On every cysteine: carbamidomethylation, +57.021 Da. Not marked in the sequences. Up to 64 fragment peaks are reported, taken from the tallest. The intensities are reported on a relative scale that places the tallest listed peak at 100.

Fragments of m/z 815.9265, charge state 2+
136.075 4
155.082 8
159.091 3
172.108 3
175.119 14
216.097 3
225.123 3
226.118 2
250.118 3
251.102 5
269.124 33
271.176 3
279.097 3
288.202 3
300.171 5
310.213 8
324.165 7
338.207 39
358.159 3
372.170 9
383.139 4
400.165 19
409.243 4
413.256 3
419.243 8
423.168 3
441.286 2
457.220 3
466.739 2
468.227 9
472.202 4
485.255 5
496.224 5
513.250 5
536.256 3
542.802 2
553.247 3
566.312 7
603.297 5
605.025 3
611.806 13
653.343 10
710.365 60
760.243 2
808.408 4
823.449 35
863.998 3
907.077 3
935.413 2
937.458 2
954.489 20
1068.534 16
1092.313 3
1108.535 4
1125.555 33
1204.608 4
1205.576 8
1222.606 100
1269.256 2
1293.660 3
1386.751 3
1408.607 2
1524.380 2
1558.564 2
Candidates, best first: {"[Gln->pyro-Glu]-QLLAPGNMLGSFMIR": 0.99}
PTMs: cyclisation to pyroglutamate on the N-terminus
Chemical formula: C73H119N19O19S2
Monoisotopic mass: 1629.8371 Da
Error: +0.8 ppm
Share of listed intensity explained: 78%
Source protein: Tyrosine-protein kinase HCK (HCK, P08631)
Location: 157-171
Organism: Homo sapiens
Neutral mass: 1629.838 Da
Labelled peaks: y1 175.119 | y2 288.202 | y3 419.243 | y4 566.312 | y5 653.343 | y6 710.365 | y7 823.449 | y8 954.489 | y9 1068.534 | y10 1125.555 | y11 1222.606 | y11 2+ 611.806 | b2 225.123 | b3 338.207 | b4 409.243 | b8 808.408 | y2-NH3 271.176 | y8-NH3 937.458 | y10-NH3 1108.535 | y11-NH3 1205.576 | y11-NH3 2+ 603.297 | a3 310.213 | int. PG 155.082 | int. APG 226.118 | int. PGN 269.124 | int. PGNM 400.165 | int. GSFM 423.168 | int. PGNML 513.250

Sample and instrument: This sample is of Homo sapiens origin. Sample details: clinical group: histologically normal; time: adult; material: monocytes; extract: basic reversed-phase peptide fractionation; method: basic reversed-phase fractionation, LTQ Orbitrap Elite; fraction: 07. Digested with trypsin. Acquired with HCD fragmentation.